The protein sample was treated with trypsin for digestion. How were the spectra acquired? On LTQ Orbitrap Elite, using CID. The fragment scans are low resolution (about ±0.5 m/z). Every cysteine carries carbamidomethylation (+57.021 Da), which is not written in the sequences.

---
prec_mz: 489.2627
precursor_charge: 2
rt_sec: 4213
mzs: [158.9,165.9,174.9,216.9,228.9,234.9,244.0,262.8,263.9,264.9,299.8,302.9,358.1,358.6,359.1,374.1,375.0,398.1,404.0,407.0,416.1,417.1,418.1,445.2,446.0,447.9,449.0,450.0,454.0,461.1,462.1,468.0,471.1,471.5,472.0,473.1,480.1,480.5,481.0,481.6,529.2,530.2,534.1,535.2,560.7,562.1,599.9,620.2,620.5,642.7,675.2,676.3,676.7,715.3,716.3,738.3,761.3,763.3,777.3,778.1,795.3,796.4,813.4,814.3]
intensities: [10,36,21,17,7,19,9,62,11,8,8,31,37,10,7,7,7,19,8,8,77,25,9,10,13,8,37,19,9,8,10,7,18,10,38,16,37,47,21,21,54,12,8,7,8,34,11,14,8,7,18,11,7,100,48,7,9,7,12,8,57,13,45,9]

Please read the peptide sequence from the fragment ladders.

Taking the precursor at m/z 489.2627 with its charge of 2+, we get a neutral mass of 976.511 Da.

From the C-terminus, the y series, with water plus one proton (19.018) as its origin:
y1 174.9: +155.9 = R
y2 302.9: +128.0 = K/Q
y3 416.1: +113.2 = L/I
y4 529.2: +113.1 = L/I
y5 715.3: +186.1 = W
What remains between the final y ion and the whole peptide (MH+)? 262.2 = tentatively D + F, or D + M(+15.99), or M + M, or V + Y, order unknown

b series, read from the N-terminus, starting from a proton (1.007):
b2 262.8: +261.8 = tentatively D + F, or D + M(+15.99), or M + M, or V + Y, order unknown
b3 449.0: +186.2 = W
b4 562.1: +113.1 = L/I
b5 675.2: +113.1 = L/I
Taking water and the last b ion from MH+ leaves 284.3 = tentatively F + H, or H + M(+15.99), or K/Q + R, order unknown

From these steps alone: (261.8 Da)WLL(K/Q)R. Mass does not tell L from I, so L stands for either.

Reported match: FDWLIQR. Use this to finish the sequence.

FD weighs 262.095, for the gap of 261.8.
Peptide mass: 976.513 Da (calculated).

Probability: 98%
Interpreted peaks:
174.9: y1
302.9: y2
416.1: y3
529.2: y4
715.3: y5
358.1: y5(2+)
262.8: b2
449.0: b3
562.1: b4
675.2: b5
398.1: y3-H2O
234.9: a2
534.1: a4
480.1: parent-H2O(2+)
158.9: immonium W
417.1: y3 isotope
530.2: y4 isotope
716.3: y5 isotope